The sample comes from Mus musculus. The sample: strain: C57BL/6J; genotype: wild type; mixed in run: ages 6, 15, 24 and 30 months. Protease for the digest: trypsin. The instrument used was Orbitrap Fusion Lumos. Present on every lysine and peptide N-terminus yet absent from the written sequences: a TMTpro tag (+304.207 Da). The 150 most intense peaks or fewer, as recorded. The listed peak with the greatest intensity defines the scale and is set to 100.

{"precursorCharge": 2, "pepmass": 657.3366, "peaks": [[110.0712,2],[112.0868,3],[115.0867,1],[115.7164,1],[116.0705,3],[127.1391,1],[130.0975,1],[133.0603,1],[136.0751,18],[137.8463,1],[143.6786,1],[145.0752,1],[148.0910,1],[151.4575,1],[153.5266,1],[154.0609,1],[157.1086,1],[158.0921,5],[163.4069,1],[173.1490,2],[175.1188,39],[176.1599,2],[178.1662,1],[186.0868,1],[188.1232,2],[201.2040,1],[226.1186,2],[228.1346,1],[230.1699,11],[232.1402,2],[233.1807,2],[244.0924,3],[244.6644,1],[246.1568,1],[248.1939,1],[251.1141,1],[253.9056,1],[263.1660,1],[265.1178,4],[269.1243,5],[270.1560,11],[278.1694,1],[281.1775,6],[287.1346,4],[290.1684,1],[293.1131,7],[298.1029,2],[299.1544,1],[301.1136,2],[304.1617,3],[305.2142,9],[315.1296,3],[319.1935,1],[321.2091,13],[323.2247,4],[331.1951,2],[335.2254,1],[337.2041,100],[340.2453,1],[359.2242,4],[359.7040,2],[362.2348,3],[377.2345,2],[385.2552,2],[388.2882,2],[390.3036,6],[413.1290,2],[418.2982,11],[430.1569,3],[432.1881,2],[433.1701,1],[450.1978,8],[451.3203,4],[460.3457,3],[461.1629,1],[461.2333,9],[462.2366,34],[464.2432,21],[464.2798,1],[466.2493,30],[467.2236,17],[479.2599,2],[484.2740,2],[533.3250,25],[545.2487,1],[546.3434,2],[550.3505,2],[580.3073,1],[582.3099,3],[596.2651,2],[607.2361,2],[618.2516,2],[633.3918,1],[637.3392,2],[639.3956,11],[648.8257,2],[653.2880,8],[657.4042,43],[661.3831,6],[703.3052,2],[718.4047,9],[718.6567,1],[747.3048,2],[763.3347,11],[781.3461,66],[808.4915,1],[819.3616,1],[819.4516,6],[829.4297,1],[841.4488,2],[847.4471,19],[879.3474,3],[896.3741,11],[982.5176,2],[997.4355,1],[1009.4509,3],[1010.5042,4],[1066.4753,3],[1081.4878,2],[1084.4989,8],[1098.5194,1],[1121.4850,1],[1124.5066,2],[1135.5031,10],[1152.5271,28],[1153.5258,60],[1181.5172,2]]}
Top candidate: LDQGEYER 0.99
Modifications: only the fixed ones; Calculated monoisotopic mass: 1312.6584 Da; Backbone bonds with an ion: 7 of 7; Protein: Ankyrin repeat and IBR domain-containing protein 1 (Ankib1, Q6ZPS6); Observed mass: 1312.659 Da; Stretches of unproven order: none
Annotated peaks: {"112.0868": "imm. R-NH3", "127.1391": "tag reporter", "136.0751": "imm. Y", "157.1086": "y1-H2O", "158.0921": "y1-NH3", "175.1188": "y1", "287.1346": "y2-NH3", "301.1136": "int. DQG", "304.1617": "y2", "305.2142": "tag ion", "315.1296": "int. QGE", "390.3036": "a1", "418.2982": "b1", "430.1569": "int. DQGE", "450.1978": "y3-NH3", "467.2236": "y3", "533.3250": "b2", "596.2651": "y4", "633.3918": "a3", "648.8257": "precursor-NH3^2", "653.2880": "y5", "661.3831": "b3", "718.4047": "b4", "763.3347": "y6-H2O", "781.3461": "y6", "819.4516": "a5", "829.4297": "b5-H2O", "847.4471": "b5", "879.3474": "y7-NH3", "896.3741": "y7", "982.5176": "a6", "1010.5042": "b6"}